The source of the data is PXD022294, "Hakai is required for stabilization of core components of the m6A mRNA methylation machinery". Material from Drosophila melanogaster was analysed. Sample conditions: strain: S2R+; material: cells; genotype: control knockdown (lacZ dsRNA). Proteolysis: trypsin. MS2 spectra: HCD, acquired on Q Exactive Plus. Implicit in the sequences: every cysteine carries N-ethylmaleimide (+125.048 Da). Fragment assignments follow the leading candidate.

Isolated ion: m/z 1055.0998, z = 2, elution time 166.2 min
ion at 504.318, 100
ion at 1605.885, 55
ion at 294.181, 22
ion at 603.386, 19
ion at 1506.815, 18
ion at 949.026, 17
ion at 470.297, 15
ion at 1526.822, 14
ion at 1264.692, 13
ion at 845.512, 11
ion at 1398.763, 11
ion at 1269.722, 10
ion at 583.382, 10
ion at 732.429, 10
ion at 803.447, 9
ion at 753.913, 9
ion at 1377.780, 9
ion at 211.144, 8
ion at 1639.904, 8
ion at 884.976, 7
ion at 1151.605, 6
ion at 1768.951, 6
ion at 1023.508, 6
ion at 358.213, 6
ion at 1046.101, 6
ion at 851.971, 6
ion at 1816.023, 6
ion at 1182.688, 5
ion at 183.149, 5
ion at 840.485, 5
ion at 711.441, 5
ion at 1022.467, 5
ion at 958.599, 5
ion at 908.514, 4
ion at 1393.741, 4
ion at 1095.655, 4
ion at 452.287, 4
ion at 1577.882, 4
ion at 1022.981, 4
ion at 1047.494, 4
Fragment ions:
294.181  y2 +FK
504.318  y4 +PI
603.386  y5 +V
732.429  y6 +E
845.512  y7 +I
958.599  y8 +I
1095.655  y9 +H
1182.688  y10 +S
1269.722  y11 +S
1398.763  y12 +E
1526.822  y13 +Q
1639.904  y14 +I
1768.951  y15 +E
884.976  y15²⁺
949.026  y16²⁺ +K
470.297  b4
583.382  b5 +I
711.441  b6 +Q
840.485  b7 +E
1151.605  b10 +SSH
1264.692  b11 +I
1377.780  b12 +I
1506.815  b13 +E
753.913  b13²⁺
1605.885  b14 +V
803.447  b14²⁺
851.971  b15²⁺ +P
1816.023  b16 +I
908.514  b16²⁺
452.287  b4-H2O
1577.882  a14
1046.101  p-H2O²⁺
183.149  PI-CO internal
211.144  PI internal
358.213  PIF internal
Proposed peptide: LVKEIQESSHIIEVPIFK (0.99)
Calculated mass: 2108.1881 Da
Matched intensity: 95%
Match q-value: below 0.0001
Protein's organism: Drosophila melanogaster
Observed mass: 2108.185 Da
Order not fixed by the main ion series: L1-V2, F17-K18